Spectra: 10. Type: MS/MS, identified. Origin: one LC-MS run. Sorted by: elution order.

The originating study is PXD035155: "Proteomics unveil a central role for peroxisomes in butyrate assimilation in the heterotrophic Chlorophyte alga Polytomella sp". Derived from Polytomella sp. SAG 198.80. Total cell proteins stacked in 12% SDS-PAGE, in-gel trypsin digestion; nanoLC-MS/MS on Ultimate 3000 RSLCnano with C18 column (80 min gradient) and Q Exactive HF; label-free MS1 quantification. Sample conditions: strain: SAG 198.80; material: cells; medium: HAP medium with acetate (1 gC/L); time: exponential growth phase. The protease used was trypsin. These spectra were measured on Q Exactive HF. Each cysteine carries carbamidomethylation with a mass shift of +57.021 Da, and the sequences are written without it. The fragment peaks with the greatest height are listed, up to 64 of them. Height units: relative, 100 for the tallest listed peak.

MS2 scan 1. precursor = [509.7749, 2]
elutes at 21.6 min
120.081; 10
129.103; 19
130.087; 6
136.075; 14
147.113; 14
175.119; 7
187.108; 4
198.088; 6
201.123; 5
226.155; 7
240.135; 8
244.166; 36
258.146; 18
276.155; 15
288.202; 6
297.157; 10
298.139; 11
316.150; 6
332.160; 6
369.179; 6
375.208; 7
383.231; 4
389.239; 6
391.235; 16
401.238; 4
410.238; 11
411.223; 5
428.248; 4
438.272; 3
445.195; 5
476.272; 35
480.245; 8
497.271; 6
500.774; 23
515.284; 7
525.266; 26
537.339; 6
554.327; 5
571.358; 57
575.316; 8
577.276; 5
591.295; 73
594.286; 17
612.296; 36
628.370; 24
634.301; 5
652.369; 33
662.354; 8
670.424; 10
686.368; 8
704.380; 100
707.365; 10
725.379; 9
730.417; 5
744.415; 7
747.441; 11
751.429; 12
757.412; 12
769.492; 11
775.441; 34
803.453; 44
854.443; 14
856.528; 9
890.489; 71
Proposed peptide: QSVLDSIEK (prob. 99%)
Matched peaks: 129.103 y1-H2O; 130.087 y1-NH3; 147.113 y1; 187.108 internal SV; 198.088 b2-H2O; 201.123 internal SI; 258.146 y2-H2O; 276.155 y2; 297.157 b3-H2O; 298.139 b3-NH3; 316.150 internal LDS; 389.239 y3; 410.238 b4-H2O; 411.223 b4-NH3; 428.248 b4; 445.195 internal DSIE; 476.272 y4; 500.774 precursor-H2O^2; 525.266 b5-H2O; 591.295 y5; 612.296 b6-H2O; 686.368 y6-H2O; 704.380 y6; 725.379 b7-H2O; 803.453 y7; 890.489 y8

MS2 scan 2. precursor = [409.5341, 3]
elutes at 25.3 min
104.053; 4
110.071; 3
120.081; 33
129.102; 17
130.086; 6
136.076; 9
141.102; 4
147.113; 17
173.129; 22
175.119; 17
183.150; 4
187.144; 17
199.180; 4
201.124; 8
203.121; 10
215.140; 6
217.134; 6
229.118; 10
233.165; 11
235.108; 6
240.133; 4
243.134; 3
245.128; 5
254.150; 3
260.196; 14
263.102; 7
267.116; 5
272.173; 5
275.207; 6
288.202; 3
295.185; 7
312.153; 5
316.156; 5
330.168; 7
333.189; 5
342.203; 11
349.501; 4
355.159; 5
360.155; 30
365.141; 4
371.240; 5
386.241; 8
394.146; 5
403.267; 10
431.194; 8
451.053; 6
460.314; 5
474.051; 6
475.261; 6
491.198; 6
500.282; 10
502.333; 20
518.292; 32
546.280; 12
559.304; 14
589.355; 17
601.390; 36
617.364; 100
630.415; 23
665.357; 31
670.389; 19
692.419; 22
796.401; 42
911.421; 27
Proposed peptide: APFDMFDQKK (prob. 99%)
Matched peaks: 104.053 immonium M; 120.081 immonium F; 129.102 y1-H2O; 130.086 y1-NH3; 141.102 a2; 147.113 y1; 275.207 y2; 333.189 y5^2; 360.155 internal PFD; 386.241 y3-NH3; 394.146 internal FDM; 403.267 y3; 431.194 b4; 491.198 internal PFDM; 500.282 y4-H2O; 518.292 y4; 665.357 y5; 796.401 y6; 911.421 y7

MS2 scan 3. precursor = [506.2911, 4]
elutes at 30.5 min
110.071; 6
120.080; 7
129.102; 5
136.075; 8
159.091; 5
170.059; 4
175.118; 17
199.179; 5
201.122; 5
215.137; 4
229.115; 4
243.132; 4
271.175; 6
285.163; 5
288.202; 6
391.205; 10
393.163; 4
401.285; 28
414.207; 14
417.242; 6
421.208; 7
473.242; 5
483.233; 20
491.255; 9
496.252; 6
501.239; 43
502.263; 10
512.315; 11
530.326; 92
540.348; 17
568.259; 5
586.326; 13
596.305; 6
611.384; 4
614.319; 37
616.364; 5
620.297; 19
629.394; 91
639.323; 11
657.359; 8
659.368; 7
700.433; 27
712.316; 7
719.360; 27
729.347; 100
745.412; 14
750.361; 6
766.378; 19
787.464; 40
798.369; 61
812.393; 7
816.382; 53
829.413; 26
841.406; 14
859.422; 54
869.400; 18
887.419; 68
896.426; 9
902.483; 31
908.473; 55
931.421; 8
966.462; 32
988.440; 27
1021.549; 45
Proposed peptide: KVLAAGAPGVHLYTLNLER (prob. 90%)
Matched peaks: 110.071 immonium H; 136.075 immonium Y; 175.118 y1; 417.242 y3; 540.348 b6; 611.384 b7; 745.412 y6; 908.473 y7; 1021.549 y8

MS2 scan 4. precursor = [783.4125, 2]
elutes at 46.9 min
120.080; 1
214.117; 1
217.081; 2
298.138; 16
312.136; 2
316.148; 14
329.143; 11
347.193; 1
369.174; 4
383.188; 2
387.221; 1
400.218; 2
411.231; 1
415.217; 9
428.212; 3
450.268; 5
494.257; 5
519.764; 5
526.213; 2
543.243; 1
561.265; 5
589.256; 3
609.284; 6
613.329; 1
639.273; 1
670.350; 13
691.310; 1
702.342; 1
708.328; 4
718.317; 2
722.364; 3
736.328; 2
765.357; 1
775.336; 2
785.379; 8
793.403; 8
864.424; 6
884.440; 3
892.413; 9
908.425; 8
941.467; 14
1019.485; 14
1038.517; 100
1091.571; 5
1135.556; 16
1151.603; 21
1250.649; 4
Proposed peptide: DTVVLPGVDGYFGVK (prob. 99%)
Matched peaks: 120.080 immonium F; 217.081 b2; 298.138 b3-H2O; 316.148 b3; 329.143 internal GVDG; 369.174 internal PGVD; 387.221 a4; 415.217 b4; 450.268 y4; 519.764 y10^2; 589.256 internal PGVDGY; 613.329 y5; 670.350 y6; 785.379 y7; 884.440 y8; 941.467 y9; 1038.517 y10; 1151.603 y11

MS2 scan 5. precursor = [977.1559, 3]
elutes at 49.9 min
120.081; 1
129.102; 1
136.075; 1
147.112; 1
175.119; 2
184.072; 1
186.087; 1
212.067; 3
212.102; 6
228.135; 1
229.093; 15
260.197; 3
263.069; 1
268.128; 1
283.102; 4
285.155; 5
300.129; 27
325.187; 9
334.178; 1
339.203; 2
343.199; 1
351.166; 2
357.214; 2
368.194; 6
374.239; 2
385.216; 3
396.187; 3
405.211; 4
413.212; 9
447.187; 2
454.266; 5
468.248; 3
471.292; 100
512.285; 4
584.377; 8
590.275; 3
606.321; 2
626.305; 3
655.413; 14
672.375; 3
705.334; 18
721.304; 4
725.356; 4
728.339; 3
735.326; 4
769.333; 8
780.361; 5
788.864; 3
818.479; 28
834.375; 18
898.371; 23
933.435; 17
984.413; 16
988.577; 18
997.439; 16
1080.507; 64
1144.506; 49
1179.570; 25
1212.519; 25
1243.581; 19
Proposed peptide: NNAIVGNIGHFDNEIDM(+15.99)AGLYAIPNIK (prob. 90%)
Matched peaks: 120.081 immonium F; 129.102 y1-H2O; 136.075 immonium Y; 147.112 y1; 212.067 b2-NH3; 229.093 b2; 260.197 y2; 283.102 b3-NH3; 285.155 internal GNI; 300.129 b3; 325.187 internal IPN; 334.178 internal GLY; 357.214 y3-NH3; 374.239 y3; 385.216 a4; 396.187 b4-NH3; 405.211 internal AGLY; 413.212 b4; 447.187 internal IDM(+15.99)A; 454.266 y4-NH3; 471.292 y4; 512.285 b5; 584.377 y5; 655.413 y6; 818.479 y7; 988.577 y9

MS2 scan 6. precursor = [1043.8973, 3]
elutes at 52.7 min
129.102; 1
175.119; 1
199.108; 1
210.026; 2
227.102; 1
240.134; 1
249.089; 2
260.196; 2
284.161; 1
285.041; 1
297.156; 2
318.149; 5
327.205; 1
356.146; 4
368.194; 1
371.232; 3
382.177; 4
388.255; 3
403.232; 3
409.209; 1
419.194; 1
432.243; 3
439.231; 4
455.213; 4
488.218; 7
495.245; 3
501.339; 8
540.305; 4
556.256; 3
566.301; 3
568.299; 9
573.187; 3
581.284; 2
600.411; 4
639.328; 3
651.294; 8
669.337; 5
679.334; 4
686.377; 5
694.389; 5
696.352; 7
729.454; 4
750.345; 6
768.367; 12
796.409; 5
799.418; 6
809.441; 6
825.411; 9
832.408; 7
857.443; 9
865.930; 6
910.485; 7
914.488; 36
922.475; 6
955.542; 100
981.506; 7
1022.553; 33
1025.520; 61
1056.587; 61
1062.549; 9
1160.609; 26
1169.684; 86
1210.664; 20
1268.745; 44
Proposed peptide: GIM(+15.99)TSYVEKPTPAQAASLVLTPEEVLQLK (prob. 90%)
Matched peaks: 129.102 y1-H2O; 199.108 internal PT; 227.102 internal PE; 249.089 internal M(+15.99)T; 260.196 y2; 297.156 internal PAQ; 318.149 b3; 327.205 internal KPT; 356.146 internal PEE; 368.194 internal PAQA; 371.232 y3-NH3; 388.255 y3; 419.194 b4; 439.231 internal PAQAA; 455.213 internal PEEV; 488.218 b5-H2O; 501.339 y4; 568.299 internal PEEVL; 600.411 y5; 696.352 b13^2; 729.454 y6; 750.345 b7-H2O; 768.367 b7; 865.930 b17-H2O^2; 922.475 b18-H2O^2; 955.542 y8; 1056.587 y9; 1169.684 y10; 1268.745 y11

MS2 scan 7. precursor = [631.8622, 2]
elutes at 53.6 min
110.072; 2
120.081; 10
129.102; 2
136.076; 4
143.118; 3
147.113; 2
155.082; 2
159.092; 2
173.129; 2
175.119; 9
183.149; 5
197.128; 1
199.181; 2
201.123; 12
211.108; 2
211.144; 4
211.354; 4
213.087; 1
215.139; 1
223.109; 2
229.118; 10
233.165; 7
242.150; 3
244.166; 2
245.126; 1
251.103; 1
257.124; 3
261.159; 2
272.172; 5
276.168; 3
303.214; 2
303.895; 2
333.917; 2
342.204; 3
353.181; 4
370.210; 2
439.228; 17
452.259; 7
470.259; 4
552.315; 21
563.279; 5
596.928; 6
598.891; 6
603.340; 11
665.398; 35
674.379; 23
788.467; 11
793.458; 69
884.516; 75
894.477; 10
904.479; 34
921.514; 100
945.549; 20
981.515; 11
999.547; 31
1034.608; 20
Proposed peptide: DLIQQLLYTR (prob. 99%)
Matched peaks: 136.076 immonium Y; 175.119 y1; 201.123 a2; 211.108 b2-H2O; 229.118 b2; 242.150 internal IQ; 257.124 internal QQ; 276.168 y2; 342.204 b3; 370.210 internal IQQ; 439.228 y3; 452.259 y7-H2O^2; 470.259 b4; 552.315 y4; 665.398 y5; 793.458 y6; 904.479 y7-NH3; 921.514 y7; 1034.608 y8

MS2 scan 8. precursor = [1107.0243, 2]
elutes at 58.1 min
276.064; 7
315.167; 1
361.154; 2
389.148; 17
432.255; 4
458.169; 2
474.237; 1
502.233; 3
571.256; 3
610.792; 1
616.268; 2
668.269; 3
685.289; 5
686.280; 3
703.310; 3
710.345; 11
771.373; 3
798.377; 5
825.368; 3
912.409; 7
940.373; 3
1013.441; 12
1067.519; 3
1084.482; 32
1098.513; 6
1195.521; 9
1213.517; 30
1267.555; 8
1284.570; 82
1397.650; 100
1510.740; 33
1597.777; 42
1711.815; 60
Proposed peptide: CDLLNSIIAEATSDYDREK (prob. 99%)
Matched peaks: 276.064 b2; 315.167 internal LNS; 361.154 a3; 389.148 b3; 432.255 y3; 474.237 a4; 502.233 b4; 616.268 b5; 685.289 b6-H2O; 686.280 b6-NH3; 703.310 b6; 710.345 y5; 798.377 b7-H2O; 825.368 y6; 912.409 y7; 1013.441 y8; 1084.482 y9; 1098.513 precursor-NH3^2; 1195.521 y10-H2O; 1213.517 y10; 1267.555 y11-NH3; 1284.570 y11; 1397.650 y12; 1510.740 y13; 1597.777 y14; 1711.815 y15

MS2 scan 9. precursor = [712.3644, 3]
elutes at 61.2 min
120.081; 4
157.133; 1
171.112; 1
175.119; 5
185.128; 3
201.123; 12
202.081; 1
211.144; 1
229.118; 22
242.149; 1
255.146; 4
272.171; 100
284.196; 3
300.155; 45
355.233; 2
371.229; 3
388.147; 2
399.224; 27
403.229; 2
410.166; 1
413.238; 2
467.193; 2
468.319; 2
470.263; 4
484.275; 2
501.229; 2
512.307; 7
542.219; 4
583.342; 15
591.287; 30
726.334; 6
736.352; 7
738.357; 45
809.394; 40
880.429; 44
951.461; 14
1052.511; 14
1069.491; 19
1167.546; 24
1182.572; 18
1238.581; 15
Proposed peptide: DLAVIAINSADTAAAFGFDPR (prob. 99%)
Matched peaks: 120.081 immonium F; 157.133 internal LA-CO; 171.112 internal AV; 175.119 y1; 185.128 internal LA; 201.123 a2; 202.081 internal NS; 229.118 b2; 255.146 y2-NH3; 272.171 y2; 284.196 internal LAV; 300.155 b3; 355.233 internal AVIA; 371.229 a4; 388.147 internal NSAD; 399.224 b4; 467.193 internal FGFD; 512.307 b5; 583.342 b6; 591.287 y5; 738.357 y6; 809.394 y7; 880.429 y8; 951.461 y9; 1052.511 y10; 1167.546 y11; 1238.581 y12

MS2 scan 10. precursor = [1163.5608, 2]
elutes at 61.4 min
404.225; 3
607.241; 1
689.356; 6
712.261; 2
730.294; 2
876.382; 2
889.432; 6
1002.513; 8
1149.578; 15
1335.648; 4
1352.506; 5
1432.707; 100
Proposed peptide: ELFENNFPADFIAEGLDQTR (prob. 90%)
Matched peaks: 404.225 y3; 689.356 y6; 730.294 b6-NH3; 876.382 b7-H2O; 889.432 y8; 1002.513 y9; 1149.578 y10; 1335.648 y12; 1432.707 y13